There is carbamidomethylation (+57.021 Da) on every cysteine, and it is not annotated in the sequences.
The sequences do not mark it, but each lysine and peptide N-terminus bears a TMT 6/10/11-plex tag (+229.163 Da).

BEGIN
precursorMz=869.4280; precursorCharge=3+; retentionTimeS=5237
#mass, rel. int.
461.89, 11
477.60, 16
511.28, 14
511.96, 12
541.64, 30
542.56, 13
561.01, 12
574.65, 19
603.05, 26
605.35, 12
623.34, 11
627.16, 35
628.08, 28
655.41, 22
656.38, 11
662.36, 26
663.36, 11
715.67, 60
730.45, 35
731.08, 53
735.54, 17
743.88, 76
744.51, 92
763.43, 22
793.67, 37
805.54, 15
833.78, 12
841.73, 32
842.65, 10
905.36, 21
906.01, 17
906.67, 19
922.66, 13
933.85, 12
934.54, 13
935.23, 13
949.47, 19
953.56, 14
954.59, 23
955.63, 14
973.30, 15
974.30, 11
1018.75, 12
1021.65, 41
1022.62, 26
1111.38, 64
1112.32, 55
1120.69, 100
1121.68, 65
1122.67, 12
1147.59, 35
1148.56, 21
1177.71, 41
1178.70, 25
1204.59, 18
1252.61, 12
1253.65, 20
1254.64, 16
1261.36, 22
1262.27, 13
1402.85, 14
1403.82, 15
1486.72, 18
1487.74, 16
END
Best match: TGPP(ox)GPP(ox)GVVGPQGPTGETGPM(ox)GER
Certainty: 20%
Runners-up: TGPP(ox)GPP(ox)GVVGPQGPTGETGP(ox)MGER 10%
Neutral mass: 2605.262 Da
Interpreted peaks, assuming the first: 1120.69 is b10 | 743.88 is y15(2+) | 1121.68 is b10 isotope | 715.67 is y14(2+) | 1021.65 is b9 | 1177.71 is b11 | 793.67 is y16(2+) | 1147.59 is y11 | 730.45 is b14(2+) | 603.05 is y12(2+) | 1022.62 is b9 isotope | 662.36 is y6 | 1178.70 is b11 isotope | 655.41 is b5 | 763.43 is y7 | 1148.56 is y11 isotope | 949.47 is y9 | 1486.72 is y15 | 1204.59 is y12 | 1487.74 is y15 isotope | 973.30 is b19(2+) | 1403.82 is b13 isotope | 1402.85 is b13 | 922.66 is b18(2+) or b8 | 605.35 is y5 | 656.38 is b5 isotope | 663.36 is y6 isotope

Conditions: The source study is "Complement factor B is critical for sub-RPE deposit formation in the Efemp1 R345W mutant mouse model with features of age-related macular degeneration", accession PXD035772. This one is from Mus musculus. Digestion was done with trypsin. These are CID spectra acquired on Orbitrap Fusion Lumos. Fragment tolerance: 0.5 m/z.